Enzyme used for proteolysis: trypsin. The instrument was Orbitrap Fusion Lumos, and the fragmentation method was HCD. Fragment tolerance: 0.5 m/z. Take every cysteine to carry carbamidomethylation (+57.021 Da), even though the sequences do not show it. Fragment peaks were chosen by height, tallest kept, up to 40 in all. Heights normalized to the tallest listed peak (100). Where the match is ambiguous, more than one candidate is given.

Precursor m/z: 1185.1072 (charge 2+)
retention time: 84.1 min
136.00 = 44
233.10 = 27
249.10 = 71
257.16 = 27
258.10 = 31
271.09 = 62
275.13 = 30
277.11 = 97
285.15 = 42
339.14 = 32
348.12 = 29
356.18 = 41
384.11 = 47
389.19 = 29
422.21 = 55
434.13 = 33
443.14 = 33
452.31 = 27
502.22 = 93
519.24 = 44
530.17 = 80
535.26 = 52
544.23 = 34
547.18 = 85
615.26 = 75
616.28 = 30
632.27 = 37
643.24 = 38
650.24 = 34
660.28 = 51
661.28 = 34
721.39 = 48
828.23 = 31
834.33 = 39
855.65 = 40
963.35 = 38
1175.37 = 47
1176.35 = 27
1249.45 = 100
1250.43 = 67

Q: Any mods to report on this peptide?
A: None to report.

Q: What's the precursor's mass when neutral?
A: It is 2368.200 Da, since (m/z − 1.00728) × 2 gives that value.

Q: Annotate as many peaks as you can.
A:
m/z 275.13: y2 +QK
m/z 422.21: y3 +F
m/z 535.26: y4 +L
m/z 650.24: y5 +D
m/z 721.39: y6 +A
m/z 834.33: y7 +L
m/z 963.35: y8 +E
m/z 1249.45: y11 +GND
m/z 855.65: y15 2+
m/z 277.11: b2 +IY
m/z 547.18: b5 +VGN
m/z 660.28: b6 +L
m/z 257.16: y2-H2O
m/z 530.17: b5-NH3
m/z 643.24: b6-NH3
m/z 249.10: a2
m/z 348.12: a3
m/z 136.00: immonium Y
m/z 1250.43: y11 13C

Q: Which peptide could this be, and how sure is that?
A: IYVGNLPYSIGNDELADLFQK - 99%

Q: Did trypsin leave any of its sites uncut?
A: None were missed.

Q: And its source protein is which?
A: RRM domain-containing protein (A0A913XN93), residues 249 to 269.